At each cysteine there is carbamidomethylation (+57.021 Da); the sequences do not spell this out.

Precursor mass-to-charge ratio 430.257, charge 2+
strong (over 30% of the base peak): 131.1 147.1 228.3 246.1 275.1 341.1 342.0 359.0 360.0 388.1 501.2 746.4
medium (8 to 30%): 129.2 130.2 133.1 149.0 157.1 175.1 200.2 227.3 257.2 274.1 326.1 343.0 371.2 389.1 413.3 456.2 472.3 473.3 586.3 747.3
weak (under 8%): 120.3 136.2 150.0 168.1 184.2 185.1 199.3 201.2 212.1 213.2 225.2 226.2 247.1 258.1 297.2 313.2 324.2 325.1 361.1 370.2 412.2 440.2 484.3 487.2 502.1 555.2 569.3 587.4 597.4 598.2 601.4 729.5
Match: LCNLLVK
Confidence in the match: 0.99
Also possible: nothing close
Modifications: only the fixed ones | Elemental formula: C38H70N10O10S | Theoretical neutral mass: 858.4997 Da | Matched intensity: 52% | Cleavages seen: 5 of 6 | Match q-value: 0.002 | Taxon: Homo sapiens | Peptide ends: one end was not made by the enzyme | Order not fixed by the main ion series: L5-V6
Peak assignments:
y1 147.1
y2 or a2 246.1
b2 274.1
y3-H2O 341.1
y3 359.0
a3 360.0
b3-H2O 370.2
b3-NH3 371.2
b3 388.1
b3 iso1 389.1
y4 472.3
a4 473.3
b4 501.2
b4 iso1 502.1
y5-NH3 569.3
y5 586.3
y5 iso1 587.4
y6-NH3 729.5
y6 746.4
y6 iso1 747.3

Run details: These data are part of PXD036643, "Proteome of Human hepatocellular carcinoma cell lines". Source species: Homo sapiens. Digest: trypsin. The spectra come from Q Exactive HF, and fragmentation was by HCD. Low-resolution MS/MS; allow 0.5 m/z on fragment masses.